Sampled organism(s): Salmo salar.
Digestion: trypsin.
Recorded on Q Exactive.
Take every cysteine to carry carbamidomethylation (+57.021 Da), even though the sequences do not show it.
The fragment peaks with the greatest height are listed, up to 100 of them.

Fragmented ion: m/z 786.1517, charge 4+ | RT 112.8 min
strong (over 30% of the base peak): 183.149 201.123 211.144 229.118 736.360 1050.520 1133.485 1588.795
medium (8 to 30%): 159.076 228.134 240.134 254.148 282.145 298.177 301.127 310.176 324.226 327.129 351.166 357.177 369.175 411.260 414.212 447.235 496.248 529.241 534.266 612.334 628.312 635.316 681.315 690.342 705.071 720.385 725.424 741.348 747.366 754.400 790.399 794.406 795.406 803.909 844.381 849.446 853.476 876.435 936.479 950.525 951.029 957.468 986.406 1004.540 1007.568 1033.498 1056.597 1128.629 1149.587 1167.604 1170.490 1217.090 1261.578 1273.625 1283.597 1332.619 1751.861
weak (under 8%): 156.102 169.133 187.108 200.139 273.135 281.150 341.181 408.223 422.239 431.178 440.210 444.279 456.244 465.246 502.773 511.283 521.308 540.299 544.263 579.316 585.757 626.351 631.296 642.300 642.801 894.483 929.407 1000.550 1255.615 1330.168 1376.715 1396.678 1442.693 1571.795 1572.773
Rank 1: EVASPLLSEVDLHYPDNLVNSLTTSHYK (fairly high)
Modified residues: none | Theoretical neutral mass: 3140.5666 Da | Error: +3.5 ppm | Explained intensity: 42% | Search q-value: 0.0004
Ion assignments: 310.18 is y2; 447.24 is y3; 534.27 is y4; 635.32 is y5; 736.36 is y6; 849.45 is y7; 936.48 is y8; 1050.52 is y9; 1149.59 is y10; 1376.72 is y12; 1588.80 is y14; 1751.86 is y15; 876.44 is y15^2+; 229.12 is b2; 1033.50 is y9-NH3; 282.15 is b3-H2O; 369.18 is b4-H2O; 579.32 is b6-H2O; 201.12 is a2; 298.18 is int. SPL; 324.23 is int. PLL; 327.13 is int. PDN; 411.26 is int. SPLL; 414.21 is int. LHY; 431.18 is int. SEVD; 440.21 is int. PDNL; 465.25 is int. VDLH; 529.24 is int. DLHY; 540.30 is int. PLLSE